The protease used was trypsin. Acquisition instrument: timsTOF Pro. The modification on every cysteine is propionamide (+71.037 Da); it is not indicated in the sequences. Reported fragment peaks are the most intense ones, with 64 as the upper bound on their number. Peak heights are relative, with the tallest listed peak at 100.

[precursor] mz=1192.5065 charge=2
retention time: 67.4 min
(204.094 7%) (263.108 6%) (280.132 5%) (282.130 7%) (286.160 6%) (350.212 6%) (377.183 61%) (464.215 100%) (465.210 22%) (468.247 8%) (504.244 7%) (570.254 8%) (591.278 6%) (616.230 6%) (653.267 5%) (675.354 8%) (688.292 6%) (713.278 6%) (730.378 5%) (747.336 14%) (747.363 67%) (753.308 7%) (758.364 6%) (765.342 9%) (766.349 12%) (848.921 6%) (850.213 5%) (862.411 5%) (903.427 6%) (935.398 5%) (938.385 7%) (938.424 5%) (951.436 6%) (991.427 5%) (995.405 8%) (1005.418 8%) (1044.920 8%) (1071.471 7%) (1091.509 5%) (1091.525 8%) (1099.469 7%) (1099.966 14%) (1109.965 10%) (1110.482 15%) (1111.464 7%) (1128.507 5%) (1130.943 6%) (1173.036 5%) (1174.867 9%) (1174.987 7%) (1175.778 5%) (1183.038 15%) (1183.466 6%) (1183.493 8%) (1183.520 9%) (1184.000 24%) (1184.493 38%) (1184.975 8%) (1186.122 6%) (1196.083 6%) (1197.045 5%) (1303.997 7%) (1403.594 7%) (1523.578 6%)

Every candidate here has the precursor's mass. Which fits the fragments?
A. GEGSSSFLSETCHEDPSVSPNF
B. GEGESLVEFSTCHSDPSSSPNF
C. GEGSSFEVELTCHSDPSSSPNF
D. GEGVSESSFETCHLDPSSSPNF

Chosen: A (GEGSSSFLSETCHEDPSVSPNF).

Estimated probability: 99%
Labelled peaks:
y2 280.132
y3 377.183
y4 464.215
internal PSVSP 468.247
b13-H2O^2 688.292
b8-H2O 747.336
y7 747.363
b8 765.342
y8 862.411
y9 991.427
b19-H2O^2 995.405
y20^2 1099.469
y20^2 iso1 1099.966
b21^2 1109.965
y10-H2O 1110.482
y10-NH3 1111.464
y10 1128.507
precursor-H2O^2 1183.493
precursor-NH3^2 1184.000
precursor-NH3^2 iso1 1184.493
y12 1403.594